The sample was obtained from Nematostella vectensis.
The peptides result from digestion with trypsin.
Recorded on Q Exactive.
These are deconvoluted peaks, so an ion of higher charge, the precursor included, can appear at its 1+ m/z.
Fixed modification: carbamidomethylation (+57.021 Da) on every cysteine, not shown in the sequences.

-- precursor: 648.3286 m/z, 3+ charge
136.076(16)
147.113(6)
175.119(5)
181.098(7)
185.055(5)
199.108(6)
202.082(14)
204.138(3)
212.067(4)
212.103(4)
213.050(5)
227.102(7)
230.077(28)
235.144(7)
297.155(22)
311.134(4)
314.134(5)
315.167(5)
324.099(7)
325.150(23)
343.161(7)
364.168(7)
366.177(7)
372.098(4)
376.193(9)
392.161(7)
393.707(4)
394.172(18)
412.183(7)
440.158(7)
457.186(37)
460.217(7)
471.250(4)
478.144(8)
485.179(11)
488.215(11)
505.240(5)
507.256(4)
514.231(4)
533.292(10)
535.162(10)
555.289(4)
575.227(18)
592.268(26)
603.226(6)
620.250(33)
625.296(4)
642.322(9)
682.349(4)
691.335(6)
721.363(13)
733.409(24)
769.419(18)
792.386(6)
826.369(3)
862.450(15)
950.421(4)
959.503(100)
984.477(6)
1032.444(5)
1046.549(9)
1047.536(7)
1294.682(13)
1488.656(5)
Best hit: DNIKPNSQSPESLSEAVK [secure]
Chemical formula: C81H135N23O32
Precursor mass error: -0.2 ppm
Protein: ATP-dependent RNA helicase (NEMVEDRAFT_v1g199320, A7RMK9)
Neutral mass: 1941.964 Da
Assignments: 147.113 [y(1)], 533.292 [y(5)], 733.409 [y(7)], 862.450 [y(8)], 959.503 [y(9)], 230.077 [b(2)], 343.161 [b(3)], 682.349 [b(6)], 984.477 [b(9)], 212.067 [b(2)-18], 213.050 [b(2)-17], 325.150 [b(3)-18], 376.193 [b(7)-18^2], 202.082 [a(2)], 315.167 [a(3)], 642.322 [precursor-18^3], 199.108 [internal-PE-28], 212.103 [internal-PN], 227.102 [internal-PE], 314.134 [internal-SPE]